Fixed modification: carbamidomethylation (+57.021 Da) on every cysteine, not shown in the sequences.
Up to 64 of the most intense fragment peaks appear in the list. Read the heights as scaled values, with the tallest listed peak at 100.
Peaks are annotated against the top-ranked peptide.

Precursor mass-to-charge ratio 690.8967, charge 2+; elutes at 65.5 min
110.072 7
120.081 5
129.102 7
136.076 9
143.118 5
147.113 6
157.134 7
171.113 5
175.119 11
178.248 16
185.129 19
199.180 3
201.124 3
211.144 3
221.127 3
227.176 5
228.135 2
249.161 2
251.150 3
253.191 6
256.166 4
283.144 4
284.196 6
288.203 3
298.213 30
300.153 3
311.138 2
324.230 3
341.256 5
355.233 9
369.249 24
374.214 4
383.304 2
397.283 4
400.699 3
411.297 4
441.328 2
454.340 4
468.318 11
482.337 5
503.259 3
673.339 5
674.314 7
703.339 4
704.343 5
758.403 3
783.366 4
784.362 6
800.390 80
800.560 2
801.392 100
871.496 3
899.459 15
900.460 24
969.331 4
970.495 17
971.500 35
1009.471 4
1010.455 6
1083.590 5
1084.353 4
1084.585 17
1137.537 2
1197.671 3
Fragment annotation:
175.119  y_1
374.214  y_3
503.259  y_4
703.339  y_6
800.390  y_7
400.699  y_7^2
899.459  y_8
970.495  y_9
1083.590  y_10
185.129  b_2
298.213  b_3
411.297  b_4
482.337  b_5
783.366  y_7-NH3
157.134  a_2
383.304  a_4
454.340  a_5
284.196  int. LAV
369.249  int. AILA
397.283  int. ILAV
Candidate: LAILAVPAEEAQR
Probability: 99%
Alternative assignments: n/a
Monoisotopic mass: 1379.7773 Da; Error: +1.1 ppm; Share of listed intensity explained: 41%; Bond coverage: 9 of 12; Observed mass: 1379.779 Da; Stretches of unproven order: L1-A2, A8-E9, A11-Q12

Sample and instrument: The biological source of the sample is Moorella thermoacetica ATCC 39073. Sample conditions: strain: ATCC 39073. The proteins were cleaved with trypsin. Instrument used: Orbitrap Fusion Lumos. Fragmentation used: HCD.